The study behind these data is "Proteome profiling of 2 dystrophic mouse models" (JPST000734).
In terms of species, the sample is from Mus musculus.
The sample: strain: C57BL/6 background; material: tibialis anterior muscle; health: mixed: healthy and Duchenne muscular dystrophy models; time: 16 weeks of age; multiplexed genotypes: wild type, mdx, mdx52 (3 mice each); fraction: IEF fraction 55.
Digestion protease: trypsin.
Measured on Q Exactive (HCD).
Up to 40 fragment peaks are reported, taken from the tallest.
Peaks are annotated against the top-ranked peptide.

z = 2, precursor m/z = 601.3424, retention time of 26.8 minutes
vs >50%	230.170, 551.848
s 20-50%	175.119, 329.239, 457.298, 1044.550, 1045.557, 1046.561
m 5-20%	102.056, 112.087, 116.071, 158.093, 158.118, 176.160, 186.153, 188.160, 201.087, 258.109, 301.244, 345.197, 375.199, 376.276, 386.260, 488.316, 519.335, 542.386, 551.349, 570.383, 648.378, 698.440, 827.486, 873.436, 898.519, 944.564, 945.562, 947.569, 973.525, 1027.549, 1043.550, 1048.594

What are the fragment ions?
{"E immonium": 102.06, "R-NH3 immonium": 112.09, "y1-NH3": 158.09, "y1": 175.12, "cleaved tag": 230.17, "a1": 301.24, "b1": 329.24, "y3": 375.20, "b2": 457.30, "a3": 542.39, "b3": 570.38, "b4": 698.44, "b5": 827.49, "y7": 873.44, "b6": 898.52}

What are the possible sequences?
[TMT6plex]-VQLQEAER (prob. 99%)

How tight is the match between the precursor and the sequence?
The computed m/z is 601.3405; the error is therefore +3.1 ppm.